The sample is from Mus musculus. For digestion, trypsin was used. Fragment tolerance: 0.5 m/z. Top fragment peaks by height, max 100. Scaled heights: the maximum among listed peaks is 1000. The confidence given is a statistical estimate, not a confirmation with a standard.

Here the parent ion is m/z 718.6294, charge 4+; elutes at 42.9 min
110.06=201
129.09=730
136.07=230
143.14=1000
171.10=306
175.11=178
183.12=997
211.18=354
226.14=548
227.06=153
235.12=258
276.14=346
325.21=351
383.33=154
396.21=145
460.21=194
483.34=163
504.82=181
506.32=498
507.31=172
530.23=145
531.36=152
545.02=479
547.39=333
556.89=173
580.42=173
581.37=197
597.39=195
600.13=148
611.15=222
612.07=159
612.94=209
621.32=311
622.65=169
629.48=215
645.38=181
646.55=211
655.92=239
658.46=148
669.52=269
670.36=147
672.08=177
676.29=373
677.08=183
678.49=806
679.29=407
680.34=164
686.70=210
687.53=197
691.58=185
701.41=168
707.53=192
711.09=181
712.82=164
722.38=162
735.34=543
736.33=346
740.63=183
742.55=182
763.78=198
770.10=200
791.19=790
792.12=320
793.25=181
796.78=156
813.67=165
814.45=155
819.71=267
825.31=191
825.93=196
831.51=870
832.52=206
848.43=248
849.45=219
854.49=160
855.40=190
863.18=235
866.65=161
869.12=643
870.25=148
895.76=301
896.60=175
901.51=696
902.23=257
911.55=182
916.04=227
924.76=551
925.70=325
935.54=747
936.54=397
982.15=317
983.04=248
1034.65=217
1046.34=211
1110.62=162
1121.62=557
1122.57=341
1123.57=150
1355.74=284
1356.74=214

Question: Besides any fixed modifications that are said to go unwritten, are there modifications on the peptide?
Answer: No, nothing to report.

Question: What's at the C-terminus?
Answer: Arginine (R).

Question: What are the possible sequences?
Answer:
#1 AVPLNASKQDGPLPKPHSVSLNDTETR [almost certain]

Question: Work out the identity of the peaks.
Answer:
110.06	immonium H
143.14	a2
171.10	b2
175.11	y1
276.14	y2
506.32	y4
507.31	y4 13C
621.32	y5
646.55	b13^2+ or b19^3+
678.49	y12^2+
735.34	y6
742.55	y13^2+
791.19	y14^2+
848.43	y7
869.12	y24^3+
901.51	y25^3+
924.76	y17^2+
935.54	y8
936.54	y8 13C
982.15	y18^2+
1034.65	y9
1046.34	y19^2+
1121.62	y10
1122.57	y10 13C
1355.74	y12
1356.74	y12 13C

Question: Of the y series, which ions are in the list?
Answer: y1, y2, y4, y5, y6, y7, y8, y9, y10, y12, y13, y14, y17, y18, y19, y24 and y25.